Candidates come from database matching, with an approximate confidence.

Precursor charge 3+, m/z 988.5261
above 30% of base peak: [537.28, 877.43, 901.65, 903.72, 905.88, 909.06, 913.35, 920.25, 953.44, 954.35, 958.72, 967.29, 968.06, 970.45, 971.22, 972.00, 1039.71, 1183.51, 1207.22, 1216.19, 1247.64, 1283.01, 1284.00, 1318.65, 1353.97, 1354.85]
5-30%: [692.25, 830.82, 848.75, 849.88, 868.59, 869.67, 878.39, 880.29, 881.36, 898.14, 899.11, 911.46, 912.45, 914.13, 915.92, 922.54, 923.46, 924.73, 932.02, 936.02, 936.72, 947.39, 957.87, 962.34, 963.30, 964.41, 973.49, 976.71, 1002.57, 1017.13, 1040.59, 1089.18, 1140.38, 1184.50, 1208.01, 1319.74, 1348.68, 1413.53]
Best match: [+57.0215]-LSAAAQSTVYAFSARPLTGGEPVSLGSLR
Match probability: 0.30
Competing matches: none
Peak annotations:
mz,ion
692.25,y14++
922.54,y18++
1039.71,y20++
1089.18,y21++
1183.51,y23++
1247.64,y24++
1283.01,y25++
1318.65,y26++
1353.97,y27++
932.02,y28+++
947.39,b18++

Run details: Proteins were digested with trypsin. The fragmentation method was CID. Fragment tolerance: 0.5 m/z.